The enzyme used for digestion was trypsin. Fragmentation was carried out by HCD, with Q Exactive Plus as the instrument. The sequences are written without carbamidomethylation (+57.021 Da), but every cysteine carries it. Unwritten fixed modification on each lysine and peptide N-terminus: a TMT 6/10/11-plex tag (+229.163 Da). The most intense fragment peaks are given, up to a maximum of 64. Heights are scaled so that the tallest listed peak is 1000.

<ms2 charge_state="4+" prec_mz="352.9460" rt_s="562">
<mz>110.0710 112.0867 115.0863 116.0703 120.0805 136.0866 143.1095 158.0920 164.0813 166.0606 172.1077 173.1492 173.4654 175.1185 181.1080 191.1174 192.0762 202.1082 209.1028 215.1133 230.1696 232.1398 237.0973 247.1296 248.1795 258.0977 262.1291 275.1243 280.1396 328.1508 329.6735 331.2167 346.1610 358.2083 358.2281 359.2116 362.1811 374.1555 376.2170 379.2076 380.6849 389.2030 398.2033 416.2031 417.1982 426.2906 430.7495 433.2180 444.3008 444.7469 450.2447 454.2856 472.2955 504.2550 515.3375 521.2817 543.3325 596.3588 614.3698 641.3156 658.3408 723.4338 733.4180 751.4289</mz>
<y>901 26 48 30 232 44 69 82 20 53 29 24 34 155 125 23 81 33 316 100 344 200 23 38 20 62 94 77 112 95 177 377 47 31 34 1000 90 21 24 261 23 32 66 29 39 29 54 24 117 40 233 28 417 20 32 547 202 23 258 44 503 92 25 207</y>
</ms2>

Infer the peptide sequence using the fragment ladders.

The neutral mass of the precursor (m/z 352.9460, 4+) is 1407.755 Da.

y ions in order from the C-terminus, measured from water plus a proton (19.018):
y1 175.1185: +156.1007 = R
y2 232.1398: +57.0213 = G
y3 379.2076: +147.0678 = F
y4 450.2447: +71.0371 = A
y5 521.2817: +71.0370 = A
y6 658.3408: +137.0591 = H
Remainder from the last y ion to MH+: 750.42 = an unread stretch

b ladder from the N-terminus, baseline proton = 1.007:
b1 359.2116: +358.2043 = E with the terminal +229.16
b2 472.2955: +113.0839 = L/I
b3 543.3325: +71.0370 = A
b4 614.3698: +71.0373 = A
b5 751.4289: +137.0591 = H

Record: peptide ELAAHHAAFGR, matched; mass 1407.757 Da, calculated. Note that the steps do not separate L from I.

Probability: 0.99
Labelled peaks: 110.0710 (imm(H)), 112.0867 (imm(R-NH3)), 120.0805 (imm(F)), 158.0920 (y1-NH3+), 175.1185 (y1+), 181.1080 (int. AH-CO), 209.1028 (int. AH), 215.1133 (y2-NH3+), 230.1696 (intact tag), 232.1398 (y2+), 247.1296 (int. HH-CO), 275.1243 (int. HH), 280.1396 (int. AAH), 329.6735 (y6++), 331.2167 (a1+), 346.1610 (int. AHH), 359.2116 (b1+), 362.1811 (y3-NH3+), 376.2170 (b5++), 379.2076 (y3+), 398.2033 (y7++), 417.1982 (int. AAHH), 433.2180 (y4-NH3+), 444.3008 (a2+), 444.7469 (b6++), 450.2447 (y4+), 454.2856 (b2-H2O+), 472.2955 (b2+), 504.2550 (y5-NH3+), 515.3375 (a3+), 521.2817 (y5+), 543.3325 (b3+), 596.3588 (b4-H2O+), 614.3698 (b4+), 641.3156 (y6-NH3+), 658.3408 (y6+), 723.4338 (a5+), 733.4180 (b5-H2O+), 751.4289 (b5+)